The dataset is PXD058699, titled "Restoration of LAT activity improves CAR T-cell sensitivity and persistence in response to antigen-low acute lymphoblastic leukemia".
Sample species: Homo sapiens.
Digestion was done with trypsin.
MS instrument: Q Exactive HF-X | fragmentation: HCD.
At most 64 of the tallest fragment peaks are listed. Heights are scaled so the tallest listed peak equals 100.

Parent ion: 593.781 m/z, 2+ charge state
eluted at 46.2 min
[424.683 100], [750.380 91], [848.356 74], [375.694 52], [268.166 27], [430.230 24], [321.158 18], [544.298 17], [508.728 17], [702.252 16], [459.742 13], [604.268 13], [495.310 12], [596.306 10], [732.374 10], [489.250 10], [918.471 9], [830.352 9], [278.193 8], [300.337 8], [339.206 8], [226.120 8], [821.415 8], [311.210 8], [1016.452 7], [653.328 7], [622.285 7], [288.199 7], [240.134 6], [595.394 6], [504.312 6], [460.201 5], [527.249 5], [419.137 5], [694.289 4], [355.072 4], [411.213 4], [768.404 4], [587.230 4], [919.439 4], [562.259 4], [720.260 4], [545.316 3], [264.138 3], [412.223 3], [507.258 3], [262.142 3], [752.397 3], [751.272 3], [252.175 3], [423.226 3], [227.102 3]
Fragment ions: 226.120 is int(APG), 262.142 is y2, 268.166 is b3, 311.210 is a4, 339.206 is b4, 375.694 is y8-98(2+), 411.213 is y9-98(2+), 412.223 is y4-18, 419.137 is int(PGPS(ph)), 424.683 is y8(2+), 430.230 is y4, 459.742 is y10-98(2+), 460.201 is y9(2+), 508.728 is y10(2+), 596.306 is y6-98, 653.328 is y7-98, 694.289 is y6, 750.380 is y8-98, 821.415 is y9-98, 830.352 is y8-18, 848.356 is y8, 918.471 is y10-98, 1016.452 is y10
Possible peptides:
#1 GLPAPGPS(ph)PADK - confident, 99%
Modifications: phosphorylation on S8
Molecular formula: C49H80N13O19P
Theoretical neutral mass: 1185.5431 Da
Bonds covered: 6 of 11
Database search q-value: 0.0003
Taxon: Homo sapiens
Measured neutral mass: 1185.547 Da